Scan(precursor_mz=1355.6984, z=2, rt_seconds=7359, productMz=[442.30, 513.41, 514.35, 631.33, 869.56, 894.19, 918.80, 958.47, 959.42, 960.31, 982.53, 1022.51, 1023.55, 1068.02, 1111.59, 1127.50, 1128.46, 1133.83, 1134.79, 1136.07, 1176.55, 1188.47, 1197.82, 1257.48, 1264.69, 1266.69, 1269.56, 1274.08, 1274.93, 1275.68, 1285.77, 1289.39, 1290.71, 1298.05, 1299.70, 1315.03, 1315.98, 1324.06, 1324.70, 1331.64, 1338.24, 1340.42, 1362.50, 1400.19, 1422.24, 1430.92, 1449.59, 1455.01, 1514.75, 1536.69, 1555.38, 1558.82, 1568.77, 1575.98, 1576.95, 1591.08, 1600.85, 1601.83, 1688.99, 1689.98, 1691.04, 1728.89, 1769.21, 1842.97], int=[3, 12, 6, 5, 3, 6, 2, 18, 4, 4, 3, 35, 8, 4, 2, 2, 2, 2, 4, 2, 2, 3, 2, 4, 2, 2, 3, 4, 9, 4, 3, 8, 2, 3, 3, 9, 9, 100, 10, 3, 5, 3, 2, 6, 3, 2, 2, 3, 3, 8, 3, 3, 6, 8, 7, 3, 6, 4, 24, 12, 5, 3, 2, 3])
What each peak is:
1022.51: y9
1600.85: y14
1728.89: y15
442.30: b2
513.41: b3
869.56: b7
982.53: b8
1197.82: b10
1575.98: b13
1688.99: b14
1266.69: b11-H2O
1430.92: b12-NH3
1558.82: b13-NH3
1023.55: y9 isotope
1576.95: b13 isotope
1601.83: y14 isotope
1689.98: b14 isotope
Candidate peptides:
- (+229.16)-VLAPASTLQSSYQIPTENSM(+15.99)TAR (prob. 0.90)
Modified residues: a TMT 6/10/11-plex tag on the N-terminus and oxidation on M20
Monoisotopic mass: 2709.3846 Da
Bond coverage: 8 of 22
Protein: Desmoglein-2 (DSG2, Q14126)
Position in protein: 1050-1072
Order not fixed by the main ion series: V1-L2, P4-T7, S11-Q13, P15-R23

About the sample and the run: Sample source (organism): Homo sapiens. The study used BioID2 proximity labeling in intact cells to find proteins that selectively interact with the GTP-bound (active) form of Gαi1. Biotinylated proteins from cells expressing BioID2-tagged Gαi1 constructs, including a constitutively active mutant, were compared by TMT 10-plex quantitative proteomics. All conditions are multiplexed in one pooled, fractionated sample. Protein digestion was performed with trypsin. Data were collected with CID fragmentation on Orbitrap Fusion. Fragment tolerance: 0.5 m/z.